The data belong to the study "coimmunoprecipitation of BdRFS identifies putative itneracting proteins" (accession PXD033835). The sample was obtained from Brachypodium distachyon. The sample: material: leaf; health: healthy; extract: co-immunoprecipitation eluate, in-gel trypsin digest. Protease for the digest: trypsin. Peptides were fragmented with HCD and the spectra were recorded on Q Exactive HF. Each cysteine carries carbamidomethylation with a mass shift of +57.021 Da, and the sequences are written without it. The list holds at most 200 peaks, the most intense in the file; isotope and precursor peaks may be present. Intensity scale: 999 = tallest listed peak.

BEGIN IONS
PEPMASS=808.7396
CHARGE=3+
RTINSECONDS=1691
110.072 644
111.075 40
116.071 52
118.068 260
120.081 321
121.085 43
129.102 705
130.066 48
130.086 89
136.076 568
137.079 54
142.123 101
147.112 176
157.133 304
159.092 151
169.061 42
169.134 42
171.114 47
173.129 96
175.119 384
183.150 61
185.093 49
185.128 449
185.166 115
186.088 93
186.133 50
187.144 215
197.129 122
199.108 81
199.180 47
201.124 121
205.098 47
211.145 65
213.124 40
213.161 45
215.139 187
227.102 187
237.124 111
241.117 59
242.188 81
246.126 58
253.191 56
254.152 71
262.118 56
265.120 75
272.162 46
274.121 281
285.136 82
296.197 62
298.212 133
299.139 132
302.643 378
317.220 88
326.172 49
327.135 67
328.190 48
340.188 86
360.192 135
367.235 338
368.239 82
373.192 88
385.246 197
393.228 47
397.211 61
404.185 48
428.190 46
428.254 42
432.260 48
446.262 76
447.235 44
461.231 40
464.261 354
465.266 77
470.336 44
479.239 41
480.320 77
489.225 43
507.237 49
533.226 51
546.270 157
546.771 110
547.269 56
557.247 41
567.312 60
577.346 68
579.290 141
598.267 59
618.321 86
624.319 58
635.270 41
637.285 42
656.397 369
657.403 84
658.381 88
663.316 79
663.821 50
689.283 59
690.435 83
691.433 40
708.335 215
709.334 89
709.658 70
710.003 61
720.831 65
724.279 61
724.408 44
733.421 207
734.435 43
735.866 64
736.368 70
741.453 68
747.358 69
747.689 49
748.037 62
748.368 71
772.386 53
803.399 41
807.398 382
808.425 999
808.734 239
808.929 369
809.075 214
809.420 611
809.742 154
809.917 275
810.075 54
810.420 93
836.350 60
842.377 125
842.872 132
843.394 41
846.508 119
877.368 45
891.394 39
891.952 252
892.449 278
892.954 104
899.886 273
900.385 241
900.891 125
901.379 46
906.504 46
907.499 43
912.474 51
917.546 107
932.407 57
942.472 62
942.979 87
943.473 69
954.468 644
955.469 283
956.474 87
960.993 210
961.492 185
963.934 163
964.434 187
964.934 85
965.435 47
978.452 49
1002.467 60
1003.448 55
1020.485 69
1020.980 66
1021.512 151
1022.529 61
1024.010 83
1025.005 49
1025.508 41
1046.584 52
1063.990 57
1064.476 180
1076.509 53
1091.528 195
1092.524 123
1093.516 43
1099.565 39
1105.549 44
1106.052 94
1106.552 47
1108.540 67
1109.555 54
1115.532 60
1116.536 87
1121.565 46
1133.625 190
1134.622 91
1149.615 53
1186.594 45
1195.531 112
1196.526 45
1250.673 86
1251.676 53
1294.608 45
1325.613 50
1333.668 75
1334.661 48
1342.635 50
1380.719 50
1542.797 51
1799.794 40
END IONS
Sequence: ALLSLKDGADDSFHFVEDW(kyn)VR [fairly high, 90%]
Modifications: oxidation to kynurenine on W19; Elemental formula: C109H162N28O35; Error: +8.8 ppm; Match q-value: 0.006; Protein: Carbonic anhydrase (LOC100834303, A0A0Q3GCH7); Protein's organism: Brachypodium distachyon; Measured neutral mass: 2423.197 Da
Matched peaks:
- immonium H, 110.072
- immonium H M+1, 111.075
- immonium F, 120.081
- immonium F M+1, 121.085
- a2, 157.133
- immonium W, 159.092
- y1, 175.119
- b2, 185.128
- b2 M+1, 186.133
- b3, 298.212
- b4-H2O, 367.235
- b4-H2O M+1, 368.239
- b4, 385.246
- y3-NH3, 447.235
- y3, 464.261
- y3 M+1, 465.266
- b5-H2O, 480.320
- y8²⁺, 546.270
- y8²⁺ M+1, 546.771
- y8²⁺ M+2, 547.269
- y4, 579.290
- y10²⁺, 663.316
- y10²⁺ M+1, 663.821
- y5, 708.335
- y5 M+1, 709.334
- y11²⁺, 720.831
- b14²⁺, 735.866
- b14²⁺ M+1, 736.368
- b7, 741.453
- y19³⁺, 747.358
- y19³⁺ M+1, 747.689
- prec³⁺, 808.734
- prec³⁺ M+1, 809.075
- y14²⁺, 842.377
- y14²⁺ M+1, 842.872
- y15²⁺, 899.886
- y15²⁺ M+1, 900.385
- y15²⁺ M+2, 900.891
- y7, 954.468
- y7 M+1, 955.469
- y7 M+2, 956.474
- y16²⁺, 963.934
- y16²⁺ M+1, 964.434
- y16²⁺ M+2, 964.934
- y16²⁺ M+3, 965.435
- y17²⁺, 1020.485
- y17²⁺ M+1, 1020.980
- y18²⁺, 1063.990
- y8, 1091.528
- y8 M+1, 1092.524
- b11, 1099.565
- b20-H2O²⁺, 1116.536
- b12, 1186.594
- y10, 1325.613
- b13, 1333.668
- b13 M+1, 1334.661